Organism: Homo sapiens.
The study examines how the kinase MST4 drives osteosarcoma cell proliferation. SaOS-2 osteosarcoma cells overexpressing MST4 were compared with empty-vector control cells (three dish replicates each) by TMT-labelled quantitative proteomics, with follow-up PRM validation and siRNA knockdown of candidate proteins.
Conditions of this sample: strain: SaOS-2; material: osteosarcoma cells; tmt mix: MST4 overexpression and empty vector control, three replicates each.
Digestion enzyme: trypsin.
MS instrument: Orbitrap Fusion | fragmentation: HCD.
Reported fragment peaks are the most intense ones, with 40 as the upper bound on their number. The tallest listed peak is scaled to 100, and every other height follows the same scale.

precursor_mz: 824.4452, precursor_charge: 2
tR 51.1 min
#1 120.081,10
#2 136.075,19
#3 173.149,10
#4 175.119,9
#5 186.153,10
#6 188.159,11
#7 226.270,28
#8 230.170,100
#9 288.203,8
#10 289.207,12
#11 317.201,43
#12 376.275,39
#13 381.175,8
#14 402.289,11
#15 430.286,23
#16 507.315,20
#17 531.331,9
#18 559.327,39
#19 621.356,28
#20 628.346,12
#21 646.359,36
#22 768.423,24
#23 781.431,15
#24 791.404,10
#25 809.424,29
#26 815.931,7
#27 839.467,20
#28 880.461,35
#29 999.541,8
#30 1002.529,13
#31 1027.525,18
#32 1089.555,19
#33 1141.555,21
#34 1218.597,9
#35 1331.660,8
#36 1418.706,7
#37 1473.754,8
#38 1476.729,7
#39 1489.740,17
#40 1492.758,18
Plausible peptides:
#1 [+229.1629]-SLESYAFNMK[+229.1629] 0.99
Theoretical neutral mass: 1646.8744 Da | Mass error: +0.9 ppm | Matched intensity: 80% | Bonds covered: 9 of 9 | Protein's organism: Homo sapiens | Termini: one end was not made by the enzyme | Residues the ladder does not order: none
Peak identities: 376.275 -> y(1); 507.315 -> y(2); 621.356 -> y(3); 768.423 -> y(4); 839.467 -> y(5); 1002.529 -> y(6); 1089.555 -> y(7); 1218.597 -> y(8); 317.201 -> b(1); 430.286 -> b(2); 559.327 -> b(3); 646.359 -> b(4); 809.424 -> b(5); 880.461 -> b(6); 1027.525 -> b(7); 1141.555 -> b(8); 628.346 -> b(4)-H2O; 791.404 -> b(5)-H2O; 289.207 -> a(1); 402.289 -> a(2); 531.331 -> a(3); 781.431 -> a(5); 815.931 -> precursor-NH3++; 120.081 -> imm(F); 136.075 -> imm(Y); 230.170 -> whole tag